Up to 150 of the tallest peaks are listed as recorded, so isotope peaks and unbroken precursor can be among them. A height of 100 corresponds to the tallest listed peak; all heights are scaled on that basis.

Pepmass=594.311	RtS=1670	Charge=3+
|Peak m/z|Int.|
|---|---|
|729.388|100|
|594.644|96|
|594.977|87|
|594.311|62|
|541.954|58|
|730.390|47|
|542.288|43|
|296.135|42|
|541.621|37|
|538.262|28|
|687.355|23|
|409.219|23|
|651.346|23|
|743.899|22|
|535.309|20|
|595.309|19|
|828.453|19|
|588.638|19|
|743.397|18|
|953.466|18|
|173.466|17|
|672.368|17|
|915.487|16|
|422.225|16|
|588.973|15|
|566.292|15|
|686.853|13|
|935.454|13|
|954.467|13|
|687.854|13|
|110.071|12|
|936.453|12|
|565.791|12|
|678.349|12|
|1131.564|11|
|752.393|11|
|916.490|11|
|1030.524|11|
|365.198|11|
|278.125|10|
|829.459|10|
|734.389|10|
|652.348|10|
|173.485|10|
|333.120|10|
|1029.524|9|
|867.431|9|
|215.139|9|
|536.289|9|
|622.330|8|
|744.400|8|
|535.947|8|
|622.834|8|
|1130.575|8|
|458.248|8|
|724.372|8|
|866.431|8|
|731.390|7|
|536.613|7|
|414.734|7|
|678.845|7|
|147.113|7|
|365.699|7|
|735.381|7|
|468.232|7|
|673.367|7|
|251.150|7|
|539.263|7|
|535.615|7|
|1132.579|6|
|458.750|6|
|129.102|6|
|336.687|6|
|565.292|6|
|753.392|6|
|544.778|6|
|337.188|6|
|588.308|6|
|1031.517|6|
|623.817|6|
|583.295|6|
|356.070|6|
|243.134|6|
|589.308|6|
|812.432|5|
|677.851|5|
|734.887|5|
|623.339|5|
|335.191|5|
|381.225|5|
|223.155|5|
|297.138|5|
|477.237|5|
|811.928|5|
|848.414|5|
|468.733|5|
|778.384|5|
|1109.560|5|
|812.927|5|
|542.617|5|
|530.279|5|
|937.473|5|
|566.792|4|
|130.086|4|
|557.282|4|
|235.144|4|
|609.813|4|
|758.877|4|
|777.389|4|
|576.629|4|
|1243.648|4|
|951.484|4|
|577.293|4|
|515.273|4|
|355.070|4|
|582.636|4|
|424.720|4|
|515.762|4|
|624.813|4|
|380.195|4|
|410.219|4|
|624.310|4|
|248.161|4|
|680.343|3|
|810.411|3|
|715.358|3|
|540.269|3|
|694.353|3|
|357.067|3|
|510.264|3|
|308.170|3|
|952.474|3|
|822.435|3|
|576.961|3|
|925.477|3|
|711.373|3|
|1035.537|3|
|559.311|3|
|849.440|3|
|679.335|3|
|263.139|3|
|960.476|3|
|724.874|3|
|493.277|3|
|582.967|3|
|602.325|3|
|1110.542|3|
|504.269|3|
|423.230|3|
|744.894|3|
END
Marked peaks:
| m/z | ion |
|---|---|
| 147.11 | y1+ +K |
| 248.16 | y2+ +T |
| 335.19 | y3+ +S |
| 422.23 | y4+ +S |
| 535.31 | y5+ +L |
| 672.37 | y6+ +H |
| 336.69 | y6++ |
| 729.39 | y7+ +G |
| 365.20 | y7++ |
| 828.45 | y8+ +V |
| 414.73 | y8++ |
| 915.49 | y9+ +S |
| 458.25 | y9++ |
| 1029.52 | y10+ +N |
| 515.27 | y10++ |
| 1130.58 | y11+ +T |
| 565.79 | y11++ |
| 1243.65 | y12+ +I |
| 622.33 | y12++ |
| 686.85 | y13++ +E |
| 743.40 | y14++ +I |
| 811.93 | y15++ +H |
| 541.62 | y15+++ |
| 296.14 | b3+ +SAH |
| 409.22 | b4+ +I |
| 538.26 | b5+ +E |
| 651.35 | b6+ +I |
| 752.39 | b7+ +T |
| 866.43 | b8+ +N |
| 953.47 | b9+ +S |
| 477.24 | b9++ |
| 1109.56 | b11+ +VG |
| 623.82 | b12++ +H |
| 129.10 | y1-H2O+ |
| 130.09 | y1-NH3+ |
| 711.37 | y7-H2O+ |
| 557.28 | y11-NH3++ |
| 677.85 | y13-H2O++ |
| 678.35 | y13-NH3++ |
| 278.13 | b3-H2O+ |
| 734.39 | b7-H2O+ |
| 424.72 | b8-H2O++ |
| 935.45 | b9-H2O+ |
| 468.23 | b9-H2O++ |
| 715.36 | b14-NH3++ |
| 758.88 | b15-NH3++ |
| 381.23 | a4+ |
| 510.26 | a5+ |
| 925.48 | a9+ |
| 588.31 | precursor-H2O+++ |
| 588.64 | precursor-NH3+++ |
| 594.31 | precursor+++ |
| 215.14 | int(IT) |
| 223.16 | int(HI-CO) |
| 243.13 | int(IE) |
| 251.15 | int(HI) |
| 308.17 | int(GHL) |
| 380.20 | int(HIE) |
| 493.28 | int(HIEI) |
| 110.07 | immonium H |
| 297.14 | b3+ isotope |
| 365.70 | y7++ isotope |
| 410.22 | b4+ isotope |
| 423.23 | y4+ isotope |
| 458.75 | y9++ isotope |
| 468.73 | b9-H2O++ isotope |
| 539.26 | b5+ isotope |
| 540.27 | b5+ 2nd isotope |
| 541.95 | y15+++ isotope |
| 542.29 | y15+++ 2nd isotope |
| 542.62 | y15+++ 3rd isotope |
| 566.29 | y11++ isotope |
| 566.79 | y11++ 2nd isotope |
| 588.97 | precursor-NH3+++ isotope |
| 589.31 | precursor-NH3+++ 2nd isotope |
| 594.64 | precursor+++ isotope |
| 594.98 | precursor+++ 2nd isotope |
| 595.31 | precursor+++ 3rd isotope |
| 622.83 | y12++ isotope |
| 623.34 | y12++ 2nd isotope |
| 652.35 | b6+ isotope |
| 673.37 | y6+ isotope |
| 678.85 | y13-NH3++ isotope |
| 730.39 | y7+ isotope |
| 731.39 | y7+ 2nd isotope |
| 743.90 | y14++ isotope |
| 744.40 | y14++ 2nd isotope |
| 753.39 | b7+ isotope |
| 812.43 | y15++ isotope |
| 812.93 | y15++ 2nd isotope |
| 829.46 | y8+ isotope |
| 916.49 | y9+ isotope |
| 936.45 | b9-H2O+ isotope |
| 954.47 | b9+ isotope |
| 1030.52 | y10+ isotope |
Putative peptide: SAHIEITNSVGHLSSTK (0.99)
Modifications: none; Monoisotopic mass: 1779.9115 Da; Matched intensity: 81%; Order taken from the database: S1-A2

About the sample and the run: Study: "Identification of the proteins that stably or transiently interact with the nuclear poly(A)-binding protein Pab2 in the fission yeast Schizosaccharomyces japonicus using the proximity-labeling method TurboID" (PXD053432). Organism(s): Schizosaccharomyces japonicus. Proteolysis was carried out with trypsin. Which instrument and fragmentation? Orbitrap Fusion and HCD.